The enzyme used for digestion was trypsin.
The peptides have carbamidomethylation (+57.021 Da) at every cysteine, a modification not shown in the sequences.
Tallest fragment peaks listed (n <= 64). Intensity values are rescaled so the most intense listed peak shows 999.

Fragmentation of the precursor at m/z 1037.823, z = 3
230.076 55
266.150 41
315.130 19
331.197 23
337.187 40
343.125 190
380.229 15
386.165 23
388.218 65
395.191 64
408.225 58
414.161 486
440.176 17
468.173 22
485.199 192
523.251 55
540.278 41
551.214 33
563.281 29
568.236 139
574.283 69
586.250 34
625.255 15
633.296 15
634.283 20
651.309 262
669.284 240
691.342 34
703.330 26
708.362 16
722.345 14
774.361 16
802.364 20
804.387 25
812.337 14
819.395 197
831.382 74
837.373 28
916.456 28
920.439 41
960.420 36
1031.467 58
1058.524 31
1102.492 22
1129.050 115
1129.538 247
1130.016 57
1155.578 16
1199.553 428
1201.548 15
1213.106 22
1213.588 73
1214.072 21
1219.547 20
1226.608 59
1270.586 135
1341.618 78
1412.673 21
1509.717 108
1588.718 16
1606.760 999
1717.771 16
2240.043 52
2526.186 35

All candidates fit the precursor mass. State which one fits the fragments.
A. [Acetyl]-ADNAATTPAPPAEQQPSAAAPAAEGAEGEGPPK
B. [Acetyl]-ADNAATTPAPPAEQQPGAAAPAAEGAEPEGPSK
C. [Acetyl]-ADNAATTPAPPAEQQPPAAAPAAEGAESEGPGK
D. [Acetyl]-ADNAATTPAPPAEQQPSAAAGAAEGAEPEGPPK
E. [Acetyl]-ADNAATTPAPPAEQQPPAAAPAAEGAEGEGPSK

E, that is, [Acetyl]-ADNAATTPAPPAEQQPPAAAPAAEGAEGEGPSK. Count of matched b and y ions: 9 for A, 12 for B, 20 for C, 9 for D and 22 for E.

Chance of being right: 99%
Peak labels: internal DN 230.076 | internal PAP 266.150 | a3 315.130 | y3 331.197 | internal APPA 337.187 | b3 343.125 | a4 386.165 | y4 388.218 | internal PPAE 395.191 | internal PPAAA 408.225 | b4 414.161 | b5-NH3 468.173 | b5 485.199 | internal PPAEQ 523.251 | internal PAPPAE 563.281 | b6-H2O 568.236 | y6 574.283 | b6 586.250 | internal PPAEQQ 651.309 | b7-H2O 669.284 | y7 703.330 | y8 774.361 | y9 831.382 | b9-H2O 837.373 | y10 960.420 | y11 1031.467 | y12 1102.492 | y24^2 1129.050 | y13 1199.553 | y26^2 1213.106 | y14 1270.586 | y15 1341.618 | y16 1412.673 | y17 1509.717 | y18 1606.760 | y19-NH3 1717.771 | y24-NH3 2240.043 | y27 2526.186